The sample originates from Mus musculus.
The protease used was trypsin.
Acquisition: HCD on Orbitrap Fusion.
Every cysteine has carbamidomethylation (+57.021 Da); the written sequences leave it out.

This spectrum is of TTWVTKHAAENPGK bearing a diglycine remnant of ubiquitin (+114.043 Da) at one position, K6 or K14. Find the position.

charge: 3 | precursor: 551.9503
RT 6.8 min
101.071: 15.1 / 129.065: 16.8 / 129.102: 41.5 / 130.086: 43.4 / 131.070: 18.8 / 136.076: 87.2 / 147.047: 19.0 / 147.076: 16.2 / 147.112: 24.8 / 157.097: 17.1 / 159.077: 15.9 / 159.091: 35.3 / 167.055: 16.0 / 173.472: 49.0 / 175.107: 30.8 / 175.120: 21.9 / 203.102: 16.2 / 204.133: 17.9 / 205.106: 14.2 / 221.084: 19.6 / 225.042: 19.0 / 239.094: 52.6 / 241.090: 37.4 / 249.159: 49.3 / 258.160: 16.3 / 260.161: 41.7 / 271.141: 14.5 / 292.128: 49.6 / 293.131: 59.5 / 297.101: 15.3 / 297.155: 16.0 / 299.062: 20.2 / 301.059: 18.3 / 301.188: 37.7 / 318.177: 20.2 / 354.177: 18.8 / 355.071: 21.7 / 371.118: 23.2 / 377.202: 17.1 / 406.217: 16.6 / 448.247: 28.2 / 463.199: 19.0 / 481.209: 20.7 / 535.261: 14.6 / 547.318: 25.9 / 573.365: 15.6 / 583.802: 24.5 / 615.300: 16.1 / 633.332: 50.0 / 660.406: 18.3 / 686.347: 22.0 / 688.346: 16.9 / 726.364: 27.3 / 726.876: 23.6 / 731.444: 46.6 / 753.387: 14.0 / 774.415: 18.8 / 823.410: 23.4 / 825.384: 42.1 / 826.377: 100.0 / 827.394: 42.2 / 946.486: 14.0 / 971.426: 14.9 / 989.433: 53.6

So it is K6: TTWVTK(+114.04)HAAENPGK. Agreement with y1 at 147.112, y3 at 301.188 and y8 at 823.410 is found for K6 but not for K14.

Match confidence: 99%
Peak assignments: 129.102 [y1-H2O]; 130.086 [y1-NH3]; 147.112 [y1]; 159.091 [Imm-W]; 175.107 [a2]; 203.102 [b2]; 204.133 [y2]; 301.188 [y3]; 583.802 [y10++]; 615.300 [y6]; 633.332 [y11++]; 686.347 [y7]; 726.364 [y12++]; 823.410 [y8]